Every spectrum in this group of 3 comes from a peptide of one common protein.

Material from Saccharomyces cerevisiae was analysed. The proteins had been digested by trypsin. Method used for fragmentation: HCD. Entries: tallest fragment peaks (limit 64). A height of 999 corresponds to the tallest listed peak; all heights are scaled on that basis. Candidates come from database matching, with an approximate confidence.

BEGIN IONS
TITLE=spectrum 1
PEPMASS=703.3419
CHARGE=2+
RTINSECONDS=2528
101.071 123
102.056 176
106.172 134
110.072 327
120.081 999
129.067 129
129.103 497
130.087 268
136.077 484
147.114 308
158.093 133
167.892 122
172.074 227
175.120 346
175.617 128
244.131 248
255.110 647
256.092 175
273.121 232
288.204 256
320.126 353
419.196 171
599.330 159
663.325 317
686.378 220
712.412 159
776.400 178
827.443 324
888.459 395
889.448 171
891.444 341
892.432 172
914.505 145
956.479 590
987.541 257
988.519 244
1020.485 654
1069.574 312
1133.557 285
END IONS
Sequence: NGTIEDIM[Oxidation]NNLR
Probability: 99%
Other contenders: none
Assigned peaks: immonium E 102.056, y1-NH3 158.093, b2 172.074, y1 175.120, b3-H2O 255.110, b3-NH3 256.092, b3 273.121, y2 288.204, y5-CH4SO 599.330, y5 663.325, y6-CH4SO 712.412, y6 776.400, y7-CH4SO 827.443, y7 891.444, y8-CH4SO 956.479, y8 1020.485, y9-CH4SO 1069.574, y9 1133.557

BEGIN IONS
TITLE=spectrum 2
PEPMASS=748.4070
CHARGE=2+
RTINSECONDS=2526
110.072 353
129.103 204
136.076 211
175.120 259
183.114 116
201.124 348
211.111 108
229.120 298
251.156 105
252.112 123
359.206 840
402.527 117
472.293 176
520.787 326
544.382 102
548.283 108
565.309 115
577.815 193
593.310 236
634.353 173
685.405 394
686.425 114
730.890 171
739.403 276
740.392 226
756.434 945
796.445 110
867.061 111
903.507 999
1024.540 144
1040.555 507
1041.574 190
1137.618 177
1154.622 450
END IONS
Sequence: EVLNHFANVIPSR
Probability: 99%
Other contenders: none
Assigned peaks: immonium H 110.072, y1 175.120, a2 201.124, b2-H2O 211.111, b2 229.120, int NH 252.112, y3 359.206, y4 472.293, y9²⁺ 520.787, y10²⁺ 577.815, b5 593.310, y11²⁺ 634.353, y6 685.405, p-H2O²⁺ 739.403, b6 740.392, y7 756.434, y8 903.507, b9 1024.540, y9 1040.555, b10 1137.618, y10 1154.622

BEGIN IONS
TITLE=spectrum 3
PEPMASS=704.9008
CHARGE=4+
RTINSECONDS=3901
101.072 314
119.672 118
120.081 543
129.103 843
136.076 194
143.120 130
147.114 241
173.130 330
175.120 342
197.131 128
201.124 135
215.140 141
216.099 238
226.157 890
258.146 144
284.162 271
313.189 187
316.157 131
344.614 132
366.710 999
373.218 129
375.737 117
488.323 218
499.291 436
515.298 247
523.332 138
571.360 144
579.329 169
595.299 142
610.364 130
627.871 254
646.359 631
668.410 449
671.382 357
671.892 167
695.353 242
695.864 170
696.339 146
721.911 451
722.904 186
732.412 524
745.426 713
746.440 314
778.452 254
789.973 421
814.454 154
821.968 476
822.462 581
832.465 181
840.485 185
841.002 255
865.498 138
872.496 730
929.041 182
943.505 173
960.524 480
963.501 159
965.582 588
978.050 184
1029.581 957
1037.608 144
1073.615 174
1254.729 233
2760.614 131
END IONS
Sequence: KEQLFVSQLTSITSPKPSLPM[Oxidation]SLLR
Probability: 99%
Other contenders: none
Assigned peaks: immonium Q 101.072, immonium F 120.081, int SI-CO 173.130, y1 175.120, int LT-H2O 197.131, int SI 201.124, int LT 215.140, int SQ 216.099, int PK 226.157, b2 258.146, int SPK 313.189, y6²⁺ 366.710, b6²⁺ 373.218, y4 488.323, b4 499.291, y9²⁺ 515.298, y5-CH4SO 571.360, y11²⁺ 627.871, b5 646.359, y6-CH4SO 668.410, y12²⁺ 671.382, y13²⁺ 721.911, y6 732.412, b6 745.426, y14²⁺ 778.452, y15-CH4SO²⁺ 789.973, b7-H2O 814.454, y15²⁺ 821.968, y15²⁺+i 822.462, b7 832.465, y16²⁺ 872.496, y17²⁺ 929.041, b8-NH3 943.505, b8 960.524, y9-CH4SO 965.582, y9 1029.581, b9 1073.615, y11 1254.729

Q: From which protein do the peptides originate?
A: Small ribosomal subunit protein mS47 (EHD3, P28817).

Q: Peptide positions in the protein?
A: NGTIEDIMNNLR (294-305), KEQLFVSQLTSITSPKPSLPMSLLR (392-416), EVLNHFANVIPSR (460-472).

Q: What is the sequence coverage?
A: 50 of 500 residues (10%).